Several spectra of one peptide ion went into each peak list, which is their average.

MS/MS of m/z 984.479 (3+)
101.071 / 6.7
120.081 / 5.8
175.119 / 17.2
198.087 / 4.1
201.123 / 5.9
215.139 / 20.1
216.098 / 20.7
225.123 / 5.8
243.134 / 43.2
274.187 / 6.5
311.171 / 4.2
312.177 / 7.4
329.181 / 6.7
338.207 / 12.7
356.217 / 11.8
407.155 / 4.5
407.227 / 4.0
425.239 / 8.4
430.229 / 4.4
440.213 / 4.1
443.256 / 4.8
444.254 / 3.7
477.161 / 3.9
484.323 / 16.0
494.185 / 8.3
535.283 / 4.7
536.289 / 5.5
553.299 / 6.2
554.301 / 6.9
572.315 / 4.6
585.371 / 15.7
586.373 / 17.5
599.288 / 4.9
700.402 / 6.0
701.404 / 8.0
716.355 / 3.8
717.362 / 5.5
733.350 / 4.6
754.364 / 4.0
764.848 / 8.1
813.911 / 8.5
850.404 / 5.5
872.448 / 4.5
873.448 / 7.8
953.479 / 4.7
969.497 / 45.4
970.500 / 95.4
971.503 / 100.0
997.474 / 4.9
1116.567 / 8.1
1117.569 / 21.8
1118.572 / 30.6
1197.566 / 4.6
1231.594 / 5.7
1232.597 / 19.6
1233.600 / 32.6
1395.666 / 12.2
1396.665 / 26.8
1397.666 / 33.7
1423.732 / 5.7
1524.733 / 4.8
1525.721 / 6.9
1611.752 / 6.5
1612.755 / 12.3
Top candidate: DRPMAVNGQVEILPM[Oxidation]M[Oxidation]YLALSYDHR - 60%
Assignments:
101.071 / 6.7 (immonium Q)
120.081 / 5.8 (n/a)
175.119 / 17.2 (y1)
198.087 / 4.1 (n/a)
201.123 / 5.9 (n/a)
215.139 / 20.1 (n/a)
216.098 / 20.7 (n/a)
225.123 / 5.8 (n/a)
243.134 / 43.2 (n/a)
274.187 / 6.5 (n/a)
311.171 / 4.2 (n/a)
312.177 / 7.4 (y2)
329.181 / 6.7 (n/a)
338.207 / 12.7 (n/a)
356.217 / 11.8 (n/a)
407.155 / 4.5 (n/a)
407.227 / 4.0 (n/a)
425.239 / 8.4 (n/a)
430.229 / 4.4 (n/a)
440.213 / 4.1 (n/a)
443.256 / 4.8 (n/a)
444.254 / 3.7 (n/a)
477.161 / 3.9 (n/a)
484.323 / 16.0 (n/a)
494.185 / 8.3 (n/a)
535.283 / 4.7 (n/a)
536.289 / 5.5 (n/a)
553.299 / 6.2 (n/a)
554.301 / 6.9 (n/a)
572.315 / 4.6 (n/a)
585.371 / 15.7 (n/a)
586.373 / 17.5 (n/a)
599.288 / 4.9 (b11++)
700.402 / 6.0 (n/a)
701.404 / 8.0 (n/a)
716.355 / 3.8 (n/a)
717.362 / 5.5 (n/a)
733.350 / 4.6 (n/a)
754.364 / 4.0 (n/a)
764.848 / 8.1 (y12++)
813.911 / 8.5 (n/a)
850.404 / 5.5 (n/a)
872.448 / 4.5 (n/a)
873.448 / 7.8 (n/a)
953.479 / 4.7 (n/a)
969.497 / 45.4 (n/a)
970.500 / 95.4 (n/a)
971.503 / 100.0 (n/a)
997.474 / 4.9 (n/a)
1116.567 / 8.1 (n/a)
1117.569 / 21.8 (n/a)
1118.572 / 30.6 (n/a)
1197.566 / 4.6 (b11)
1231.594 / 5.7 (n/a)
1232.597 / 19.6 (n/a)
1233.600 / 32.6 (n/a)
1395.666 / 12.2 (n/a)
1396.665 / 26.8 (n/a)
1397.666 / 33.7 (n/a)
1423.732 / 5.7 (b13)
1524.733 / 4.8 (n/a)
1525.721 / 6.9 (n/a)
1611.752 / 6.5 (n/a)
1612.755 / 12.3 (n/a)

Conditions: Taxon: Escherichia coli. Fragmentation method: HCD.